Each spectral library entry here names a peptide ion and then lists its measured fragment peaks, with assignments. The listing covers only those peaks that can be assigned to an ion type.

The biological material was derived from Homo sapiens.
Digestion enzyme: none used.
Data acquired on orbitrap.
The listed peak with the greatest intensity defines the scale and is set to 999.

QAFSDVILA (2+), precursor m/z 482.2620
72.082 60 imm(V)
86.097 999 imm(L/I)
90.056 16 y(1)
120.081 57 imm(F)
200.103 10 b(2)
203.139 141 y(2)
330.142 14 b(3)-NH3
350.137 17 int. FSD
531.223 52 b(5)-H2O
532.205 48 b(5)-NH3
549.233 25 b(5)
630.289 55 b(6)-H2O
648.300 58 b(6)
761.382 17 b(7)
Estimated confidence: 99%